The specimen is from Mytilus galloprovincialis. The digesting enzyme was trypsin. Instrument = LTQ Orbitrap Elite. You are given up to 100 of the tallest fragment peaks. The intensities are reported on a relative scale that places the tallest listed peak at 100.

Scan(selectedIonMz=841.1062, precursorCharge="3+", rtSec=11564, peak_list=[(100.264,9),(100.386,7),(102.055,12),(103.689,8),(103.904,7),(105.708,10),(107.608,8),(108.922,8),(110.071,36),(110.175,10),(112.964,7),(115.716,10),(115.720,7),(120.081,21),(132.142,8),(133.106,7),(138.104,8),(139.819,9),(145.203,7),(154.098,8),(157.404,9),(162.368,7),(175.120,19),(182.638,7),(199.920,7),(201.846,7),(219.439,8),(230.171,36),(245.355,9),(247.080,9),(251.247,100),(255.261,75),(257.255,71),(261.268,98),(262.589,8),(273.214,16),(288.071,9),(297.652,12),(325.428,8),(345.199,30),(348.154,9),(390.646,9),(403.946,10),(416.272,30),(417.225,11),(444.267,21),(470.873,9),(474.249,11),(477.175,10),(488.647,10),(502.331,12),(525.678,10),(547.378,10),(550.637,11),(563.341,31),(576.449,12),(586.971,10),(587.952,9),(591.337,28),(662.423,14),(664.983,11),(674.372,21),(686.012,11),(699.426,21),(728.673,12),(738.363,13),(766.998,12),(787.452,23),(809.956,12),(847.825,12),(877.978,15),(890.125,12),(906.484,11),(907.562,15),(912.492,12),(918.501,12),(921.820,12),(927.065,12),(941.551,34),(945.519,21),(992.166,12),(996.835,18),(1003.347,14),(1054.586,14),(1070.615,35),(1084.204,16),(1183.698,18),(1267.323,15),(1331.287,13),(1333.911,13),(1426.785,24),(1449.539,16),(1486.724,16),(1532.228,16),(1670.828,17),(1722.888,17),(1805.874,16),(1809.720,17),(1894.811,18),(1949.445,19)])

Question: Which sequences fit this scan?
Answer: [+229.1629]-DVFM[+15.9949]LEDNELYEVFK[+229.1629]R
Probability: 99%

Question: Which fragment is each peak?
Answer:
175.12  y1+
907.56  y5+
1070.62  y6+
1183.70  y7+
1426.79  y9+
1670.83  y11+
345.20  b1+
444.27  b2+
591.34  b3+
738.36  b4+
662.42  y3-NH3+
674.37  b4-CH4SO+
787.45  b5-CH4SO+
416.27  a2+
563.34  a3+
102.06  imm E
120.08  imm F
230.17  intact tag

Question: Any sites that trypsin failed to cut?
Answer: 1 (after K15).